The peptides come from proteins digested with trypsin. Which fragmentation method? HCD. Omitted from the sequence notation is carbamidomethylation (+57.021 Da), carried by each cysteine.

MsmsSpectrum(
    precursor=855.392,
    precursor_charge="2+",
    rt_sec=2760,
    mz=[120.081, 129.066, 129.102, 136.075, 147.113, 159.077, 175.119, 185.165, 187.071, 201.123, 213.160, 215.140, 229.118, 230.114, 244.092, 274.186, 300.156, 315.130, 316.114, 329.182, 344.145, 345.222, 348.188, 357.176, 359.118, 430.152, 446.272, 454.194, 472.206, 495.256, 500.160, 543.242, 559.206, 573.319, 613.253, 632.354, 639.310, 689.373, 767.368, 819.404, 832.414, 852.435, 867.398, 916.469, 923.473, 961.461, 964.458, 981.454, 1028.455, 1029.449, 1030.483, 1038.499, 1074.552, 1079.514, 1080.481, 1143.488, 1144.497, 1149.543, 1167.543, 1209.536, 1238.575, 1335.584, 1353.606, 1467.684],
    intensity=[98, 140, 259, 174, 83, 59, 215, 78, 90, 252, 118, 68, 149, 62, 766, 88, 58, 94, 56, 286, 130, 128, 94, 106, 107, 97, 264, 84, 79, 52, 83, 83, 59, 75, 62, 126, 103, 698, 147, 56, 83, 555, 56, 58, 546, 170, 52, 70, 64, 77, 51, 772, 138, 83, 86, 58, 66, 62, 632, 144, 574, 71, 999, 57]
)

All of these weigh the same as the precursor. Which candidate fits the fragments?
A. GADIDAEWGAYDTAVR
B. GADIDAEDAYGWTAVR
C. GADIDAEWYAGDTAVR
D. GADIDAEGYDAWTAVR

B - GADIDAEDAYGWTAVR.

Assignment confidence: 0.99
Peaks accounted for: y1 175.119, y2 274.186, y3 345.222, y4 446.272, y5 632.354, y6 689.373, y7 852.435, y8 923.473, y9 1038.499, y10 1167.543, y11 1238.575, y12 1353.606, b2 129.066, b3 244.092, b4 357.176, b5 472.206, b6 543.242, y12-H2O 1335.584, b5-H2O 454.194, a4 329.182, internal-AD-CO 159.077, internal-AD 187.071, internal-DI-CO 201.123, internal-DI 229.118, internal-ADI 300.156, internal-DAE 316.114, internal-DID 344.145, Imm-Y 136.075